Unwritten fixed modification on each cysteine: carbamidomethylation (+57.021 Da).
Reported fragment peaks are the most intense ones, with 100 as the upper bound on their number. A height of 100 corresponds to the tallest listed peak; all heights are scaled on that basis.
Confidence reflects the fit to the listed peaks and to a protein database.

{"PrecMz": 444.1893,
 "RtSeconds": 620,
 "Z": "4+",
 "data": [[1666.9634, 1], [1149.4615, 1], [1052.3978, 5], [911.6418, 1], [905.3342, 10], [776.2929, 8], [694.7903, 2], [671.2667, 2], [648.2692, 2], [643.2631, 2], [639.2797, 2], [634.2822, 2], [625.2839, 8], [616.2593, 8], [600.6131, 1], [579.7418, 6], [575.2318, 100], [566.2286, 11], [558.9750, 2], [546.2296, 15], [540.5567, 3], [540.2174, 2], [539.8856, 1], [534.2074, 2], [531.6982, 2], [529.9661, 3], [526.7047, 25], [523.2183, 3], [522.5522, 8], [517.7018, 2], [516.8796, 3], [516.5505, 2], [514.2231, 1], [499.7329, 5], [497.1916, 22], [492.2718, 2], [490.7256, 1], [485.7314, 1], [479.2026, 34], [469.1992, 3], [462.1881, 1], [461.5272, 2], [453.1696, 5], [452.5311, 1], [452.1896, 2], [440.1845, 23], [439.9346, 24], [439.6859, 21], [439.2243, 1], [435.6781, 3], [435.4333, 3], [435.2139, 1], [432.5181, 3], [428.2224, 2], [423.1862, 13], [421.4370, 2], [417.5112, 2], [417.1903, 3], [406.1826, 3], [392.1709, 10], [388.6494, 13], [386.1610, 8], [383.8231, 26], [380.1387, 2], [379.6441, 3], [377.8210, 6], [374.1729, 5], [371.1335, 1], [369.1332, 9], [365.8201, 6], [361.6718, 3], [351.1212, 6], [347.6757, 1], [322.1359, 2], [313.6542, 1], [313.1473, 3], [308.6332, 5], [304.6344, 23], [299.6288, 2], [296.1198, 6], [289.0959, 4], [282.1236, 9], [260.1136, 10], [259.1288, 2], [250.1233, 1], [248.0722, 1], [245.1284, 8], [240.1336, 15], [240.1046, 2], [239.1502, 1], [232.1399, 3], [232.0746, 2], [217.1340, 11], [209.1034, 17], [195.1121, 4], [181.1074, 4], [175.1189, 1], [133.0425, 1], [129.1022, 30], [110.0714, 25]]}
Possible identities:
* HACQKPFECHSCGR [0.99]
PTMs: only the fixed ones
Formula: C71H108N26O22S3
Calculated mass: 1772.7294 Da
Precursor mass error: -0.7 ppm
Order not fixed by the main ion series: none
Interpreted peaks: y9^2+ (575.2318), y4 (479.2026), y9^3+ (383.8231), y8^2+ (526.7047), immonium H (110.0714), p-NH3^4+ (439.9346), p-NH3^4+ 13C (440.1845), b5-NH3^2+ (304.6344), b4 (497.1916), p-H2O^4+ (439.6859), b2 (209.1034), y13^3+ (546.2296), y6^2+ (388.6494), y9-H2O^2+ (566.2286), int(PF-CO) (217.1340), y3 (392.1709), y7 (905.3342), b3 (369.1332), y5 (616.2593), y12^3+ (522.5522), int(PF) (245.1284), y6 (776.2929), b5 (625.2839), b9^2+ (579.7418), b3-H2O (351.1212), y7^2+ (453.1696), int(PFE) (374.1729), y8 (1052.3978), b8^2+ (499.7329), y5^2+ (308.6332), a2 (181.1074), int(CQ) (289.0959), b6^2+ (361.6718), a4 (469.1992), y2 (232.1399), int(CQK) (417.1903), b10^3+ (432.5181), b5^2+ (313.1473), y6-H2O^2+ (379.6441), y10^2+ (639.2797), y8-H2O^2+ (517.7018), y4^2+ (240.1046), b11^3+ (461.5272), y11-NH3^2+ (694.7903), b10^2+ (648.2692), y6-NH3^2+ (380.1387), int(AC) (232.0746), y5-H2O^2+ (299.6288), y1 (175.1189), immonium C(cam) (133.0425), y9 (1149.4615), b8-H2O^2+ (490.7256)

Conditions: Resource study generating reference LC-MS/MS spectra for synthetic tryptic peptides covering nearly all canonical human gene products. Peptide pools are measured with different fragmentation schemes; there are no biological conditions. Sample details: run type: standard. Fragmentation type: HCD. Source: synthetic peptides.